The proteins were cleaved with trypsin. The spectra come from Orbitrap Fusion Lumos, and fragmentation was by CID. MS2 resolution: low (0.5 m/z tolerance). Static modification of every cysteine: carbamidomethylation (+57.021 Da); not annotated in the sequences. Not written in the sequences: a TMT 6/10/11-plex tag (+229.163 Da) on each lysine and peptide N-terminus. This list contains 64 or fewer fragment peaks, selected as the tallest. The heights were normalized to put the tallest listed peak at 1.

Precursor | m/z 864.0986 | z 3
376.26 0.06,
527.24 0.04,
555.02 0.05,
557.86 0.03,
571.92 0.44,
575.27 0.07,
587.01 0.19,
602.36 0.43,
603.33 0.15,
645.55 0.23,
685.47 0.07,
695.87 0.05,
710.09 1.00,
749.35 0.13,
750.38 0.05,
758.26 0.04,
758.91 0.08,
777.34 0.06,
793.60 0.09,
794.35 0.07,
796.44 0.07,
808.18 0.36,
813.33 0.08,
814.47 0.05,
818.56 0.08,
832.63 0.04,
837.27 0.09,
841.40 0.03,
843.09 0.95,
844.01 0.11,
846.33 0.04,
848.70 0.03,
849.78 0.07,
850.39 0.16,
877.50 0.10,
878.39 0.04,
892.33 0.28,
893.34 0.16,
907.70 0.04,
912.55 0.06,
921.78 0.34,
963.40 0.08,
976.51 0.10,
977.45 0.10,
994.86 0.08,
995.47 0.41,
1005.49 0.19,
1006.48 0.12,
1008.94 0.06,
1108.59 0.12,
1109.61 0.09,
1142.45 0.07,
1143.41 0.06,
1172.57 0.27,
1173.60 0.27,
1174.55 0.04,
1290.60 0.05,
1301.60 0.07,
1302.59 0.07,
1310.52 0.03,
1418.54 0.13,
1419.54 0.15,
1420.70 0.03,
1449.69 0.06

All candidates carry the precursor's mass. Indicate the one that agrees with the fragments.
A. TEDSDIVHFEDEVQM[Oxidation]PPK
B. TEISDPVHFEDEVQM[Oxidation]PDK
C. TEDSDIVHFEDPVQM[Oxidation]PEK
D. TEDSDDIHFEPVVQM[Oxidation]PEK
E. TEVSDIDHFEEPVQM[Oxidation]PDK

Pick D, TEDSDDIHFEPVVQM[Oxidation]PEK. Count the b and y ions that match: 6 for A, 6 for B, 13 for C, 25 for D and 2 for E.

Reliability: 99%
Fragment annotation:
y1+ 376.26
b8++ 571.92
b3+ 575.27
y8++ 587.01
y3+ 602.36
y3+ isotope 603.33
b9++ 645.55
b10++ 710.09
y4+ 749.35
y4+ isotope 750.38
b11++ 758.26
b5+ 777.34
y11++ 793.60
b12++ 808.18
y12++ 850.39
y5+ 877.50
y5+ isotope 878.39
b6+ 892.33
b6+ isotope 893.34
y13++ 907.70
b14-H2O++ 912.55
b14++ 921.78
y6+ 976.51
b15++ 994.86
b7+ 1005.49
b7+ isotope 1006.48
y15++ 1008.94
b8+ 1142.45
b8+ isotope 1143.41
y8+ 1172.57
y9+ 1301.60
b10+ 1418.54